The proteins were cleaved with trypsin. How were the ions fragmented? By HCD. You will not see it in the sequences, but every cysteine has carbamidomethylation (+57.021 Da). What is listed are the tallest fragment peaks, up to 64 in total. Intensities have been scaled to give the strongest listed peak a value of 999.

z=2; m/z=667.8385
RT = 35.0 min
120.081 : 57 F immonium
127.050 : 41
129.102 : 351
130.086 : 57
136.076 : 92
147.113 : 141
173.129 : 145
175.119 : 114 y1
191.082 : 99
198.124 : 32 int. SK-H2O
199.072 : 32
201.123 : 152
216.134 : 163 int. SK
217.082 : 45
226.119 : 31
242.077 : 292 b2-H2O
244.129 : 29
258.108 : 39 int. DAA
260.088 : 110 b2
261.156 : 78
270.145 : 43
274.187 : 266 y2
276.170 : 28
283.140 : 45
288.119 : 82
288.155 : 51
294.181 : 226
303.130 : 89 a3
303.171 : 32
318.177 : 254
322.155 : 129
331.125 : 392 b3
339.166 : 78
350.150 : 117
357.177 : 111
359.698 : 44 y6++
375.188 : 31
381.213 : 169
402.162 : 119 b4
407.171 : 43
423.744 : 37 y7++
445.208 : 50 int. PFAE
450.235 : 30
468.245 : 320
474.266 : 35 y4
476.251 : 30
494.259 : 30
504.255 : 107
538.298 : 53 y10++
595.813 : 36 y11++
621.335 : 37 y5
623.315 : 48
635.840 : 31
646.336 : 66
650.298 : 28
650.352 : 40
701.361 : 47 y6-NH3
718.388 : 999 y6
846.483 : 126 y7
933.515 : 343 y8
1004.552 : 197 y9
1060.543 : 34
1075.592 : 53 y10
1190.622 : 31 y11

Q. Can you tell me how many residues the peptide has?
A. Its length is 12 residues.

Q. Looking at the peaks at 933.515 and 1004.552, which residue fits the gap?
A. The gap is 71.037, which matches alanine (A), residue mass 71.037.

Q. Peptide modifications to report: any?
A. Yes. Modification(s): carbamylation on the N-terminus.

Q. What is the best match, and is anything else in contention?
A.
#1 (+43.01)-TDAASKPFAEVR [0.99]

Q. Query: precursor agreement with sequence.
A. Theoretical m/z = 667.8386, thus error = -0.1 ppm.